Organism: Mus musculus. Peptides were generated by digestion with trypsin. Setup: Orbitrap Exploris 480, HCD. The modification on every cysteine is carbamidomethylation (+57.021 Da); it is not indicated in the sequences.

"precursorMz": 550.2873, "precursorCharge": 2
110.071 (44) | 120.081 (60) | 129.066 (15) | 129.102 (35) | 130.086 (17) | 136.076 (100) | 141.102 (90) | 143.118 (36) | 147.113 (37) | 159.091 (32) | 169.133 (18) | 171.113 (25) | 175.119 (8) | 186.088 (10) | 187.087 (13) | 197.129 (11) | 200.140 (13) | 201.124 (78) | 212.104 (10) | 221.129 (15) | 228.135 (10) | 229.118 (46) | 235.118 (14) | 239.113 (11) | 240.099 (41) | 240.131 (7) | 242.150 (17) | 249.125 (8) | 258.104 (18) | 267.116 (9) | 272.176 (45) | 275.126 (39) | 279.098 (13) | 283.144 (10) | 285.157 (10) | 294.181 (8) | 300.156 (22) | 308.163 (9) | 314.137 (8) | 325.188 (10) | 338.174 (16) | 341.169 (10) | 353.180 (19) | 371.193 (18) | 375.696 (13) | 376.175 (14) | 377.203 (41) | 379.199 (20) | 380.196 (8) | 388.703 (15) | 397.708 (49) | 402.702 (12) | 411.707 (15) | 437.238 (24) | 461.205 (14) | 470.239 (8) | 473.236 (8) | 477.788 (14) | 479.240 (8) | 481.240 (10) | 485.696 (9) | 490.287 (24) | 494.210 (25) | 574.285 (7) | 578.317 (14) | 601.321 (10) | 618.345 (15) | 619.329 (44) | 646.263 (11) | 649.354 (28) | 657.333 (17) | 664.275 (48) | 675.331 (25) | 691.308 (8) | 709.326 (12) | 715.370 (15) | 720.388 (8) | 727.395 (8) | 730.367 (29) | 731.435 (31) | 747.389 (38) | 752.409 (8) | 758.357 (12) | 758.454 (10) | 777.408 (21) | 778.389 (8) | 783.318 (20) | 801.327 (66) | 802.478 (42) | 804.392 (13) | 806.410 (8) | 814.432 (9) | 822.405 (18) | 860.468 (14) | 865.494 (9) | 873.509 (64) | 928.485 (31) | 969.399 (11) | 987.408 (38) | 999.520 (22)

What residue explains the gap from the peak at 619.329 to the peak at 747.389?
The distance between the peaks is 128.060, which fits the residue mass of glutamine (Q), 128.059.

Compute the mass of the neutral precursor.
Mass (neutral) 1098.560 Da, computed as (m/z − 1.00728) × 2.

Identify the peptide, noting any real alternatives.
- [Gln->pyro-Glu]-QQLQEITEK (99%)

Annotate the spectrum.
129.102 (y1-H2O); 130.086 (y1-NH3); 147.113 (y1); 212.104 (a2); 240.099 (b2); 325.188 (a3); 353.180 (b3); 377.203 (y3); 481.240 (b4); 490.287 (y4); 601.321 (y5-H2O); 619.329 (y5); 730.367 (y6-NH3); 747.389 (y6); 806.410 (b7-H2O); 860.468 (y7)
Apparently also in the isolation window: VANVELYYK, 2+, precursor 549.80. Ions: 171.113 (b2); 285.157 (b3); 473.236 (y3); 715.370 (y5); 814.432 (y6); 999.520 (y8)